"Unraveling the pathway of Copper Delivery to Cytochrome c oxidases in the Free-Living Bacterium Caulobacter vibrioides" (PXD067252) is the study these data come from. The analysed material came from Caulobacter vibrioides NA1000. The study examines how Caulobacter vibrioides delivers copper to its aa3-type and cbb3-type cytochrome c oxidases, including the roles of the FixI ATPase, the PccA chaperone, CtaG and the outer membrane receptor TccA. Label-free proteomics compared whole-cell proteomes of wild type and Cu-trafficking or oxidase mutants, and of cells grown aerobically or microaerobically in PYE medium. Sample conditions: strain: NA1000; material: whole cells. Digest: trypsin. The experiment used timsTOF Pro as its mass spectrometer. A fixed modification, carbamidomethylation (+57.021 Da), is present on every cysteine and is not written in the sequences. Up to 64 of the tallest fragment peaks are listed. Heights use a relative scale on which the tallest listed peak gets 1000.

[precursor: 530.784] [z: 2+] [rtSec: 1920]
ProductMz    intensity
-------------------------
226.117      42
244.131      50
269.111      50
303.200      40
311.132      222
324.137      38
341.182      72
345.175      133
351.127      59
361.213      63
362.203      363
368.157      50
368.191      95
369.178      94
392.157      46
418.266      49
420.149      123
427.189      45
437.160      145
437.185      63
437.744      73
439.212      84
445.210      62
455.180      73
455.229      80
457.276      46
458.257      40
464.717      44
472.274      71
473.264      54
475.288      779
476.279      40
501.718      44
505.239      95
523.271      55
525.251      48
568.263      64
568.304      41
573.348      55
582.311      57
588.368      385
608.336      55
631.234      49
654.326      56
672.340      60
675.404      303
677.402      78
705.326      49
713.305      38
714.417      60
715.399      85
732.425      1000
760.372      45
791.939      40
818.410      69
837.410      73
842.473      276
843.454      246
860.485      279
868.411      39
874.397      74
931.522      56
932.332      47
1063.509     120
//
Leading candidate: EAQGSILTNK
Probability correct: 99%
Molecular formula: C44H77N13O17
Monoisotopic mass: 1059.5560 Da
Matched intensity: 60%
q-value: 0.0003
Source protein: Serine hydroxymethyltransferase (glyA, Q9A8J6)
Location: 52-61
Termini: one end was not made by the enzyme
Residues whose order the peaks leave open: T8-K10
Matched peaks:
mz,ion
362.203,y3+
475.288,y4+
588.368,y5+
675.404,y6+
732.425,y7+
860.485,y8+
931.522,y9+
244.131,y2-NH3+
345.175,y3-NH3+
457.276,y4-H2O+
458.257,y4-NH3+
714.417,y7-H2O+
715.399,y7-NH3+
842.473,y8-H2O+
843.454,y8-NH3+
311.132,b3-H2O+
368.157,b4-H2O+